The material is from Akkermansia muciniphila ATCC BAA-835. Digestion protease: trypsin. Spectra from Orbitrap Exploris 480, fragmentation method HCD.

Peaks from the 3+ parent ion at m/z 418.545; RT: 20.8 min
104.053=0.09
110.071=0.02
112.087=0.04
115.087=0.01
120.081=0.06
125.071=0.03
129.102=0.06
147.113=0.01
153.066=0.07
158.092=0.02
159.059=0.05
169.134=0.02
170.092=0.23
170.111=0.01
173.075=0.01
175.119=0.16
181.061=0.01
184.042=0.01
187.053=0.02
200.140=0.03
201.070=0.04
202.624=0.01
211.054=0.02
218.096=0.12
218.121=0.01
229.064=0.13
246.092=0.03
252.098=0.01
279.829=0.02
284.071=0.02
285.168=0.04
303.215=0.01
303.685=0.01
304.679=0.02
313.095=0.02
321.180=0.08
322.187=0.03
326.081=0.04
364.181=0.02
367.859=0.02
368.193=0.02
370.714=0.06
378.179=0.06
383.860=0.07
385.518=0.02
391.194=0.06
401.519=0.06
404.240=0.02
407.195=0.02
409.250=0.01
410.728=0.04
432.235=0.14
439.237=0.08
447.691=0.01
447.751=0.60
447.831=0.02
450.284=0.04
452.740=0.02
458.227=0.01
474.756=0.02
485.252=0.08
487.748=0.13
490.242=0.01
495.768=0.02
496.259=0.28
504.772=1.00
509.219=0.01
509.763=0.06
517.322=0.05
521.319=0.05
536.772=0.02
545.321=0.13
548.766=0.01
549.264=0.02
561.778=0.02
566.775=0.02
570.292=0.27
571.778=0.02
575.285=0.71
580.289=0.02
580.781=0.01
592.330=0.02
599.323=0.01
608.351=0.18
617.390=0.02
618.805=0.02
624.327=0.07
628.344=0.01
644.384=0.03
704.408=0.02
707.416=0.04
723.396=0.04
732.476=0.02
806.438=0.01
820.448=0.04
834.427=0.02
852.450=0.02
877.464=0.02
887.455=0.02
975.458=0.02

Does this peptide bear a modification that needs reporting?
None.

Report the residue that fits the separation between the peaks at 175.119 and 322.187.
gap=147.068; residue=phenylalanine (F); residue mass=147.068

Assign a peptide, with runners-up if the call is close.
#1 NMNGPVRYFR | 0.99

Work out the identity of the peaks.
imm. M = 104.05 | imm. R-NH3 = 112.09 | imm. F = 120.08 | y1-NH3 = 158.09 | y1 = 175.12 | a2 = 218.10 | b2-NH3 = 229.06 | b2 = 246.09 | y4++ = 321.18 | y2 = 322.19 | int(NGPV) = 368.19 | y5++ = 370.71 | y6-NH3++ = 410.73 | y7-NH3++ = 439.24 | y7++ = 447.75 | y3 = 485.25 | y8-NH3++ = 496.26 | y8++ = 504.77 | y9-NH3++ = 561.78 | y9++ = 570.29 | y4-NH3 = 624.33 | y5-NH3 = 723.40 | y6-NH3 = 820.45 | y7-NH3 = 877.46
Probably co-isolated: RQFLVSAFKR [z=3] - b2 = 285.17 | y2 = 303.22 | b3 = 432.24 | y3 = 450.28 | y4 = 521.32 | b4 = 545.32 | y5 = 608.35 | b5 = 644.38 | y6 = 707.42